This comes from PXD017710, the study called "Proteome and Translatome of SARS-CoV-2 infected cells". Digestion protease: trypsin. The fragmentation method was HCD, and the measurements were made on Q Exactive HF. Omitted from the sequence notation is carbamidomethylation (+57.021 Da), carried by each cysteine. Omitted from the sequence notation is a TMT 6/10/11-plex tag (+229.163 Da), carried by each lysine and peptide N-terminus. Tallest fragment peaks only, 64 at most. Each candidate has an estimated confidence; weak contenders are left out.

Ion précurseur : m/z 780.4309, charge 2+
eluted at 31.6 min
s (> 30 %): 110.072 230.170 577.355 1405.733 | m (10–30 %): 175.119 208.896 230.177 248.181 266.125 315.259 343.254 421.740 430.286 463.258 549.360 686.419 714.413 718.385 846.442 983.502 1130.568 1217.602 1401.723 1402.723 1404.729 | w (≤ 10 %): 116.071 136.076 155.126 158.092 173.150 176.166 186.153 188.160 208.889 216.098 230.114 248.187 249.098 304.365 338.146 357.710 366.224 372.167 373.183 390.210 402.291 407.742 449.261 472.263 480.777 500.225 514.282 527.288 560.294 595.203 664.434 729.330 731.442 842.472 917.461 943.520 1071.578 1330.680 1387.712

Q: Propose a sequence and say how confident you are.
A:
* LSFHQTQVSQR: 99%

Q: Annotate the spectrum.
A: 230.170 [cleaved tag], 577.355 [b3], 110.072 [imm(H)], 315.259 [a1], 175.119 [y1], 430.286 [b2], 343.254 [b1], 1217.602 [y10], 714.413 [b4], 463.258 [b6-H2O 2+], 686.419 [a4], 718.385 [y6], 421.740 [b5 2+], 1130.568 [y9], 983.502 [y8], 549.360 [a3], 846.442 [y7], 266.125 [internal-HQ], 842.472 [b5], 230.114 [internal-QT], 390.210 [y3], 943.520 [b6], 472.263 [b6 2+], 372.167 [internal-SFH], 216.098 [internal-SQ], 527.288 [b7-H2O 2+], 402.291 [a2], 373.183 [y3-NH3], 500.225 [internal-SFHQ], 1071.578 [b7], 158.092 [y1-NH3]

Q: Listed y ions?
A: y1, y3, y6, y7, y8, y9 and y10.

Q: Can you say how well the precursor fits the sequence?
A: Error +3.4 ppm vs. calculated m/z 780.4282.